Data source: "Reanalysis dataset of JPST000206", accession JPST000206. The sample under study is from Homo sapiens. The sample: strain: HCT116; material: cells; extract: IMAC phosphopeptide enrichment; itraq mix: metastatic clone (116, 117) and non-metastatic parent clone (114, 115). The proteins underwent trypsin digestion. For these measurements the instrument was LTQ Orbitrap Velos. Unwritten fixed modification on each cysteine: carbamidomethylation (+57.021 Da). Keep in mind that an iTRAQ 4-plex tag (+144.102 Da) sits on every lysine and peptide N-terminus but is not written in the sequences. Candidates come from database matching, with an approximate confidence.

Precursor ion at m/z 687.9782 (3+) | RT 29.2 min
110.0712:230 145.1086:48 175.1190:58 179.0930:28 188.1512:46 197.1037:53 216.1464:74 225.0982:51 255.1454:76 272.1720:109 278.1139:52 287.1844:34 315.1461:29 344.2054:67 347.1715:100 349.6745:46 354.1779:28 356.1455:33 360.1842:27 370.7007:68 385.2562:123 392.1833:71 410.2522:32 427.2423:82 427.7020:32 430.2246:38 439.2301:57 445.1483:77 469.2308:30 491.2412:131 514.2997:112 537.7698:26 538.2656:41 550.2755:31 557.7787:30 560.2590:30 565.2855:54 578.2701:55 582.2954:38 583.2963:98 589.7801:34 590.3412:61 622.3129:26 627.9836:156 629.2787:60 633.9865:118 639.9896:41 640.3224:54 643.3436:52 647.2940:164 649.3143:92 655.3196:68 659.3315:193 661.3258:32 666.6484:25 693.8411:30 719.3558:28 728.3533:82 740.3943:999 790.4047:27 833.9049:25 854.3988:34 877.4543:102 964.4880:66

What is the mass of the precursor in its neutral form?
Taking the proton mass 1.00728 off the m/z and then multiplying by 3 gives 2060.913 Da.

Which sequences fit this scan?
AAGM(ox)SS(ph)PGAQSHPEELPR
Posterior probability: 98%

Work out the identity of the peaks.
110.07 [imm(H)]; 145.11 [cleaved tag]; 175.12 [y1]; 188.15 [a1]; 197.10 [int(SH-CO)]; 216.15 [b1]; 225.10 [int(SH)]; 255.15 [y2-NH3]; 272.17 [y2]; 287.18 [b2]; 344.21 [b3]; 354.18 [int(PGAQ)]; 356.15 [int(PEE)]; 370.70 [y6^2]; 385.26 [y3]; 427.24 [b4-CH4SO]; 430.22 [y7-H2O^2]; 439.23 [y7^2]; 469.23 [int(PEEL)]; 491.24 [b4]; 514.30 [y4]; 537.77 [y9-H2O^2]; 538.27 [y9-NH3^2]; 550.28 [a5]; 560.26 [b5-H2O]; 578.27 [b5]; 582.30 [y10^2]; 643.34 [y5]; 647.29 [b6-H3PO4]; 655.32 [precursor-H3PO4^3]; 659.33 [y12^2]; 666.65 [precursor-CH4SO^3]; 693.84 [y13-H3PO4^2]; 740.39 [y6]; 877.45 [y7]; 964.49 [y8]

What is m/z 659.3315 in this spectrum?
m/z 659.3315 is due to y12^2, that is, the last 12 residues (PGAQSHPEELPR), charge 2+.

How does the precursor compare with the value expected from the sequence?
Against the calculated m/z of 687.9776, the error is +0.9 ppm.

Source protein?
Unconventional myosin-IXb (MYO9B, Q13459), residues 712 to 729.

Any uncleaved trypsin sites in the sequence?
None present.